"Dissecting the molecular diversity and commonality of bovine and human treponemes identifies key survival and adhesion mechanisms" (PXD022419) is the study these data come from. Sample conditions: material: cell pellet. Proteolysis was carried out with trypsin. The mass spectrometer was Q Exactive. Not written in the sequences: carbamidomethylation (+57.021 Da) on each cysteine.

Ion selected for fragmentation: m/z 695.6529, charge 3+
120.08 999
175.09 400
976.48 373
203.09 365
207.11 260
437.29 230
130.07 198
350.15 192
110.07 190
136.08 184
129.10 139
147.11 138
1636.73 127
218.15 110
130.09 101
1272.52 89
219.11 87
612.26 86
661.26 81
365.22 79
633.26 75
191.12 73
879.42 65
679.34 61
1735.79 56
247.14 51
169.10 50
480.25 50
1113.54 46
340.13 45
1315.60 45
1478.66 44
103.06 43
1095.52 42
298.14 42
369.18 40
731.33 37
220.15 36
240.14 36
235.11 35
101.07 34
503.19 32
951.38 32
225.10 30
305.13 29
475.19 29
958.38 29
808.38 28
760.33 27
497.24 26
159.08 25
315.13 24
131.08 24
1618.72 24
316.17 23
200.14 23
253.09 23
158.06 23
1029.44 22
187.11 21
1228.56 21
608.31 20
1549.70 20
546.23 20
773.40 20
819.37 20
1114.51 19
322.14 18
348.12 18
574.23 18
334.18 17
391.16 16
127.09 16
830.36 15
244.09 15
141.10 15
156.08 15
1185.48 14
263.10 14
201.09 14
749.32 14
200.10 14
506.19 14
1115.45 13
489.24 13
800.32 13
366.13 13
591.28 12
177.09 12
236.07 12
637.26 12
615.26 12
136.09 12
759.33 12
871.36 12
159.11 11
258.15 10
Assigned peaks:
101.07	imm(Q)
110.07	imm(H)
120.08	imm(F)
129.10	y1-H2O
130.09	y1-NH3
131.08	internal-SA-CO
136.08	imm(Y)
141.10	internal-PA-CO
147.11	y1
159.08	internal-SA
159.11	internal-VS-CO
169.10	internal-PA
175.09	a2
187.11	internal-VS
191.12	internal-AF-CO
200.10	internal-AQ
200.14	y2-H2O
201.09	internal-AE
203.09	b2
218.15	y2
219.11	internal-AF
225.10	internal-DH-CO
240.14	internal-VSA-H2O
244.09	internal-QD
247.14	internal-FV
253.09	internal-DH
258.15	internal-VSA
263.10	internal-DF
298.14	internal-PAE
315.13	internal-AQD
316.17	internal-FVS-H2O
334.18	internal-FVS
340.13	internal-SDH
348.12	internal-YSD-H2O
350.15	b3
365.22	y3
366.13	internal-YSD
369.18	internal-PAEA
391.16	internal-QDF
480.25	y4
497.24	internal-PAEAQ
503.19	internal-YSDH
546.23	b10-H2O^2
591.28	y5-NH3
608.31	y5
612.26	internal-PAEAQD
679.34	y6
808.38	y7
879.42	y8
976.48	y9
1095.52	y10-H2O
1113.54	y10
1228.56	y11
1315.60	y12
1478.66	y13
1549.70	y14
1618.72	y15-H2O
1636.73	y15
1735.79	y16
Assignment: MAFVSAYSDHPAEAQDFAK 0.99
Modified residues: none
Precursor mass error: +2.8 ppm
Share of listed intensity explained: 76%
Bonds covered: 17 of 18
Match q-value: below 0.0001
From protein: Maltodextrin-binding protein (HMPREF9195_02129, A0AA87NKD9)
Protein positions: 302-320
Neutral mass: 2083.937 Da
Residues the ladder does not order: M1-A2